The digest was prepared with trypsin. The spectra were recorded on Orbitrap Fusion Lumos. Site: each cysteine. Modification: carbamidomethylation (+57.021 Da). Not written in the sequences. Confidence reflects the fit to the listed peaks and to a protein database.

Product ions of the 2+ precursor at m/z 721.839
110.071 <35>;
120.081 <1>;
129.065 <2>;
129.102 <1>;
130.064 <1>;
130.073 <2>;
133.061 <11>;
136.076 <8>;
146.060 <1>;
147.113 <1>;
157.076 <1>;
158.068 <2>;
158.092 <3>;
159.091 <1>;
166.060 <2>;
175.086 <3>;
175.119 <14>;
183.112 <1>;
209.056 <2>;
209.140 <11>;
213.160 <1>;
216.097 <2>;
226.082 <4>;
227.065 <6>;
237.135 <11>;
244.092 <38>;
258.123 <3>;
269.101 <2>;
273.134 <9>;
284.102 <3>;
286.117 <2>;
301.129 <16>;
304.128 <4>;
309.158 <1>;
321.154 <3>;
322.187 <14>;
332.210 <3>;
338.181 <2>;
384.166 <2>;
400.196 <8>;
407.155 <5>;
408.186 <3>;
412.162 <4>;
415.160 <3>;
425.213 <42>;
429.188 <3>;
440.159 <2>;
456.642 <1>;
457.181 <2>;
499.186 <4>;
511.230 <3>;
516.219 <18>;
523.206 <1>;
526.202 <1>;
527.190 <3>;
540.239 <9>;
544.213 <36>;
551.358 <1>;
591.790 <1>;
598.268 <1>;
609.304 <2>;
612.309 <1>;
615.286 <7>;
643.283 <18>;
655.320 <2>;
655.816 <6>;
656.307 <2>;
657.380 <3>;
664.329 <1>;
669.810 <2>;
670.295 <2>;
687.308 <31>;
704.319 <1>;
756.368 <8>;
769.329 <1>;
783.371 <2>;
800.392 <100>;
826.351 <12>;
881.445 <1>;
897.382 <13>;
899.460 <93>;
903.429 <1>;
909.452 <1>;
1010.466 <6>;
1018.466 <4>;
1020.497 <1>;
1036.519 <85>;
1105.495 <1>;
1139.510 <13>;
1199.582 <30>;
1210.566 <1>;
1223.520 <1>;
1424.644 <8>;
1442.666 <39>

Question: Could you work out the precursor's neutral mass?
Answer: 1441.663 Da. Working: subtract the proton mass 1.00728 from the m/z, then multiply by 2.

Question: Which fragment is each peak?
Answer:
175.119,y1 +R
338.181,y2 +Y
425.213,y3 +S
540.239,y4 +D
687.308,y5 +F
800.392,y6 +L
899.460,y7 +V
1036.519,y8 +H
1199.582,y9 +Y
664.329,y10++ +Q
244.092,b2 +DQ
407.155,b3 +Y
544.213,b4 +H
643.283,b5 +V
756.368,b6 +L
903.429,b7 +F
1018.466,b8 +D
1105.495,b9 +S
158.092,y1-NH3
321.154,y2-NH3
408.186,y3-NH3
783.371,y6-NH3
881.445,y7-H2O
655.320,y10-H2O++
655.816,y10-NH3++
226.082,b2-H2O
227.065,b2-NH3
526.202,b4-H2O
527.190,b4-NH3
216.097,a2
516.219,a4
615.286,a5
1442.666,precursor
209.140,int(HV-CO)
213.160,int(VL)
237.135,int(HV)
273.134,int(YH-CO)
301.129,int(YH)
400.196,int(YHV)
429.188,int(QYH)
110.071,H immonium
120.081,F immonium
136.076,Y immonium

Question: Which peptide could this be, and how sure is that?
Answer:
  DQYHVLFDSYR [firm]

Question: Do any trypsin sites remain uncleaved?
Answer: Zero missed sites.

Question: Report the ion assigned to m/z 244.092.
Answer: m/z 244.092 is labelled b2, which refers to the first 2 residues (DQ), charge 1+.

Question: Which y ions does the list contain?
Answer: y1, y2, y3, y4, y5, y6, y7, y8, y9 and y10.